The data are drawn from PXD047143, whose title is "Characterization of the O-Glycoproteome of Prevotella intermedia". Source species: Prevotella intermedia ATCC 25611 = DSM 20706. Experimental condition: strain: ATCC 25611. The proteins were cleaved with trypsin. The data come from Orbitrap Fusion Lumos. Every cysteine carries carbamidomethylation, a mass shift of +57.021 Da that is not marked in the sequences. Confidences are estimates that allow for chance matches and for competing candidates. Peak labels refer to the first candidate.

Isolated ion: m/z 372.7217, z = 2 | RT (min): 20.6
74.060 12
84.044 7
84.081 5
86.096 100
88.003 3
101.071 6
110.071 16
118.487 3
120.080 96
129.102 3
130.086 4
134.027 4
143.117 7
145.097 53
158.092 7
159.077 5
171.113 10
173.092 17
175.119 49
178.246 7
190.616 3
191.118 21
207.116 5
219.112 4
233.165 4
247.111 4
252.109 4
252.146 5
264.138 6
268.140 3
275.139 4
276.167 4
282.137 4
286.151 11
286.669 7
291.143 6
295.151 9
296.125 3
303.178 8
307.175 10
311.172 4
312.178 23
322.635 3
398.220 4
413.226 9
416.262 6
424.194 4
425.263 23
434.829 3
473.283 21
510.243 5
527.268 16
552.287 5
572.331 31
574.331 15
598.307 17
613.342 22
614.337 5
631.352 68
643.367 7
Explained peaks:
- 175.119: y1 +R
- 303.178: y2 +Q
- 416.262: y3 +I
- 473.283: y4 +G
- 574.331: y5 +T
- 631.352: y6 +G
- 171.113: b2 +IG
- 158.092: y1-NH3
- 286.151: y2-NH3
- 613.342: y6-H2O
- 307.175: y6-H2O^2
- 311.172: b4-H2O
- 143.117: a2
- 159.077: int(GT)
- 74.060: immonium T
- 84.044: immonium Q-NH3
- 86.096: immonium L/I
- 101.071: immonium Q
Proposed peptide: IGTGIQR 99%
Modifications: none | Molecular formula: C31H57N11O10 | Calculated monoisotopic mass: 743.4290 Da | Precursor mass error: -0.2 ppm | Measured neutral mass: 743.429 Da